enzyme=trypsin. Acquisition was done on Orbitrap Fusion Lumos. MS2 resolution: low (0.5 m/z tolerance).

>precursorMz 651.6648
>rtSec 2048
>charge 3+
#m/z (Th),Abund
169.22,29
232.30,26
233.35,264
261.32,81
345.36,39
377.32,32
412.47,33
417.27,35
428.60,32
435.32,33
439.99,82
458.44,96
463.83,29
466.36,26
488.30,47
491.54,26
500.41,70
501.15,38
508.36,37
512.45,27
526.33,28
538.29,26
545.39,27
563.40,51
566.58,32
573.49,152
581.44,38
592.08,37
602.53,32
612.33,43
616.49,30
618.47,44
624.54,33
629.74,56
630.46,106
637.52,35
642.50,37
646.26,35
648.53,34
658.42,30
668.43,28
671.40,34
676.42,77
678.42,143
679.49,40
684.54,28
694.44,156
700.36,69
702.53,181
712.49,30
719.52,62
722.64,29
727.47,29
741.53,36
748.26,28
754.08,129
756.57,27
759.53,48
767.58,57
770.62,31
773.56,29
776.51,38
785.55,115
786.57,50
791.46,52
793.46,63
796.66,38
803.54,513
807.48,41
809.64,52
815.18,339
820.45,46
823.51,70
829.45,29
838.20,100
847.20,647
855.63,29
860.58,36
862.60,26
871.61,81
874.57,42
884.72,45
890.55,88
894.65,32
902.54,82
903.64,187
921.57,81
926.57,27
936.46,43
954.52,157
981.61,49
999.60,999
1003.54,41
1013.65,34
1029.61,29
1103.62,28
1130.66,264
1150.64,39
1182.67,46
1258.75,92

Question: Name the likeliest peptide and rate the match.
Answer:
  FLGETM[Oxidation]KMPVTEDLLGR (98%)

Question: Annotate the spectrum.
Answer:
y9: 999.60
y15++: 847.20
y7: 803.54
a2: 233.35
y10: 1130.66
y16++: 903.64
y6: 702.53
b8: 954.52
y12-H2O++: 694.44
y5: 573.49
y13++: 754.08
y7-H2O: 785.55
y15-H2O++: 838.20
y4: 458.44
y11: 1258.75
y8: 902.54
b2: 261.32
y9++: 500.41
b7: 823.51
b10: 1150.64
y3: 345.36
b9++: 526.33
y2: 232.30